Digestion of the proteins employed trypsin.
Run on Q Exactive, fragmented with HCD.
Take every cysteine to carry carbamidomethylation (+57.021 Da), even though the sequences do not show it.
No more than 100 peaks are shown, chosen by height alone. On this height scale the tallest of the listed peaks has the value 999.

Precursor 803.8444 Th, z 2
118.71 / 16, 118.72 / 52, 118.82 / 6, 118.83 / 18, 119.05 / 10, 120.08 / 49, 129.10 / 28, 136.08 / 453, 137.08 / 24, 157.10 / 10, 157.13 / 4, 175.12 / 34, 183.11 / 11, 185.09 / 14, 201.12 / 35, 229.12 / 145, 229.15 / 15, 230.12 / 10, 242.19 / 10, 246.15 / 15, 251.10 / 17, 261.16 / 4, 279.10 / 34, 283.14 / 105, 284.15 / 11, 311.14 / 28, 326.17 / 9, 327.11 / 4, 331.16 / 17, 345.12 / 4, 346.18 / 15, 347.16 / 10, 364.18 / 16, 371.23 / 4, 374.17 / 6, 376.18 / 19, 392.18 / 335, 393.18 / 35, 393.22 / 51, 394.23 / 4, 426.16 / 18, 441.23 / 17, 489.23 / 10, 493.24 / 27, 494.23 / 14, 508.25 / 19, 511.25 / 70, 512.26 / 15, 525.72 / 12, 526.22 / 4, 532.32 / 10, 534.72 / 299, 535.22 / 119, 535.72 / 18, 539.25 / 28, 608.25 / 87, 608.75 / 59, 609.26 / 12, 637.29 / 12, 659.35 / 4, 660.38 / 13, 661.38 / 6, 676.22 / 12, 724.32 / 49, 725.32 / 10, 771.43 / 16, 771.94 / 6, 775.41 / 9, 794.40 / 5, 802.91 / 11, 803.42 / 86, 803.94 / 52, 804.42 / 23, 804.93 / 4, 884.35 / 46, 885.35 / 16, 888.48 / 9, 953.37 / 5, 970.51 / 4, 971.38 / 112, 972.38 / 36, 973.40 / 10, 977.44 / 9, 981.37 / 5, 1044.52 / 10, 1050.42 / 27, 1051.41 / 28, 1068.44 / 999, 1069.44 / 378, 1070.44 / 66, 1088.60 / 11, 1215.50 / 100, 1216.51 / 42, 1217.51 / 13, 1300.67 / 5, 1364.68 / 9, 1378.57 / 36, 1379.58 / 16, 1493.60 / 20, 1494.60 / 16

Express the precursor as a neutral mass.
The calculation (m/z − 1.00728) × 2 returns 1605.674 Da.

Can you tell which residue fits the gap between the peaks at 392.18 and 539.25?
Difference 147.07, in line with phenylalanine (F) (residue mass 147.07).

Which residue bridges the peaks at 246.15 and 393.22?
The spacing comes out at 147.07. That corresponds to phenylalanine (F), residue mass 147.07.

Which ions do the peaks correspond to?
| m/z | ion |
|---|---|
| 120.08 | immonium F |
| 136.08 | immonium Y |
| 137.08 | immonium Y 13C |
| 157.10 | int(PS-CO) |
| 175.12 | y_1 |
| 185.09 | int(PS) |
| 201.12 | a_2 |
| 229.12 | b_2 |
| 230.12 | b_2 13C |
| 246.15 | y_2 |
| 251.10 | int(DY-CO) |
| 279.10 | int(DY) |
| 283.14 | int(YF-CO) |
| 284.15 | int(YF-CO) 13C |
| 311.14 | int(YF) |
| 327.11 | int(PSC-H2O) |
| 345.12 | int(PSC) |
| 364.18 | a_3 |
| 374.17 | b_3-H2O |
| 392.18 | b_3 |
| 393.18 | b_3 13C |
| 393.22 | y_3 |
| 394.23 | y_3 13C |
| 508.25 | y_4 |
| 511.25 | a_4 |
| 512.26 | a_4 13C |
| 525.72 | y_9-H2O++ |
| 526.22 | y_9-H2O++ 13C |
| 534.72 | y_9++ |
| 535.22 | y_9++ 13C |
| 535.72 | y_9++ 13C2 |
| 539.25 | b_4 |
| 608.25 | y_10++ |
| 608.75 | y_10++ 13C |
| 609.26 | y_10++ 13C2 |
| 637.29 | y_5 |
| 676.22 | int(PSCSED) |
| 724.32 | y_6 |
| 725.32 | y_6 13C |
| 884.35 | y_7 |
| 885.35 | y_7 13C |
| 953.37 | y_8-H2O |
| 971.38 | y_8 |
| 972.38 | y_8 13C |
| 1050.42 | y_9-H2O |
| 1051.41 | y_9-NH3 |
| 1068.44 | y_9 |
| 1069.44 | y_9 13C |
| 1070.44 | y_9 13C2 |
| 1215.50 | y_10 |
| 1216.51 | y_10 13C |
| 1217.51 | y_10 13C2 |
| 1378.57 | y_11 |
| 1379.58 | y_11 13C |
| 1493.60 | y_12 |
| 1494.60 | y_12 13C |

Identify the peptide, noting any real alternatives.
1. IDYFPSCSEDFAR [99%]

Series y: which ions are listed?
y1, y2, y3, y4, y5, y6, y7, y8, y9, y10, y11 and y12.

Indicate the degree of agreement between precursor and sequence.
Using the theoretical m/z of 803.8458, one obtains an error of -1.7 ppm.